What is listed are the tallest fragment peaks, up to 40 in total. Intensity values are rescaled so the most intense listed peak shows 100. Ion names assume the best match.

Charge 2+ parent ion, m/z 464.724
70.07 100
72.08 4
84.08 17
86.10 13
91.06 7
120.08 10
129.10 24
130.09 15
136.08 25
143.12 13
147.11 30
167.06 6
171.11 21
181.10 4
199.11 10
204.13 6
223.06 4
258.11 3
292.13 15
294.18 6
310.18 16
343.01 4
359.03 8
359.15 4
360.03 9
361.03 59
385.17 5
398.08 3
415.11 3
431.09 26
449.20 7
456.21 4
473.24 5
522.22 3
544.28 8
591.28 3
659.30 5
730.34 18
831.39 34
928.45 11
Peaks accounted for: 147.11 (y1 +K), 310.18 (y2 +Y), 473.24 (y3 +Y), 544.28 (y4 +A), 659.30 (y5 +D), 730.34 (y6 +A), 831.39 (y7 +T), 199.11 (b2 +PT), 385.17 (b4 +AD), 456.21 (b5 +A), 129.10 (y1-H2O), 130.09 (y1-NH3), 181.10 (b2-H2O), 171.11 (a2), 928.45 (precursor), 258.11 (internal ADA), 359.15 (internal TADA), 70.07 (P immonium), 84.08 (K-NH3 immonium), 136.08 (Y immonium)
Candidates:
- PTADAYYK (0.99)
Theoretical neutral mass: 927.4338 Da
Intensity explained: 63%
Bonds covered: 7 of 7
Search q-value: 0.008
Neutral mass: 927.433 Da

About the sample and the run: The specimen is from Flavobacterium johnsoniae. The study asks which PorP/SprF-like shuttle proteins recognize Type B C-terminal domains (CTDs) of type IX secretion substrates in Flavobacterium johnsoniae. Strains producing sfGFP fused to various CTDs, or periplasmic sfGFP as a control, were cross-linked and anti-GFP pull-downs were analysed by label-free quantitative proteomics, with three biological replicates each injected three times. Experimental condition: strain: CJ1827 (streptomycin-resistant derivative of ATCC 17061); material: cell lysate; medium: Casitone Yeast Extract (CYE); extract: anti-GFP co-immunoprecipitation after DSSO cross-linking. Enzyme used for proteolysis: trypsin. Mass spectrometer used: Q Exactive Plus. Fragment peaks have been charge-reduced to 1+ wherever their charge could be determined.